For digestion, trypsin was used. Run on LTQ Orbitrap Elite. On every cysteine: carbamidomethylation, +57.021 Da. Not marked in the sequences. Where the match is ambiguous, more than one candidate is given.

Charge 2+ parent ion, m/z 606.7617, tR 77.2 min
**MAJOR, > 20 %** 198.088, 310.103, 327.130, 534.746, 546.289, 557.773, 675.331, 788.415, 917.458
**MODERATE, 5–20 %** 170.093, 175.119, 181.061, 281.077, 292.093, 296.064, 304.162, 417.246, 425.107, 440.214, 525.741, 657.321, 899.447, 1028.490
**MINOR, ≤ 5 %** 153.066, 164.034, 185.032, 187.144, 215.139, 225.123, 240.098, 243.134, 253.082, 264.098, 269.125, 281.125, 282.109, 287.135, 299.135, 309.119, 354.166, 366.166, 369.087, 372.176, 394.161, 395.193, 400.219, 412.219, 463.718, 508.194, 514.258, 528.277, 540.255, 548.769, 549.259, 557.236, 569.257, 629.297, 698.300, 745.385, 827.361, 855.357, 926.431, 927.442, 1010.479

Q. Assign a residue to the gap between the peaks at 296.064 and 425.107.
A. Gap 129.043: glutamate (E), residue mass 129.043.

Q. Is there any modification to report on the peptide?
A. Yes, the peptide carries phosphorylation on S1.

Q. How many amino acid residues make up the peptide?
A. 9 residues.

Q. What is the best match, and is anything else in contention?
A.
1. S[Phospho]QEIEELER (confidence 0.99)

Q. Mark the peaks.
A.
* 788.415 = y6
* 675.331 = y5
* 327.130 = b3-H3PO4
* 557.773 = parent-H3PO4++
* 917.458 = y7
* 546.289 = y4
* 198.088 = b2-H3PO4
* 175.119 = y1
* 417.246 = y3
* 1028.490 = y8-NH3
* 899.447 = y7-H2O
* 657.321 = y5-H2O
* 425.107 = b3
* 304.162 = y2
* 440.214 = b4-H3PO4
* 296.064 = b2
* 243.134 = internal EI
* 514.258 = y8-H2O++
* 372.176 = internal EIE
* 569.257 = b5-H3PO4
* 215.139 = internal EI-CO
* 528.277 = y4-H2O
* 354.166 = internal EIE-H2O
* 698.300 = b6-H3PO4
* 287.135 = y2-NH3
* 225.123 = internal EI-H2O
* 400.219 = y3-NH3

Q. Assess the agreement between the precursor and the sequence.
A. m/z (calc) = 606.7608; error = +1.4 ppm.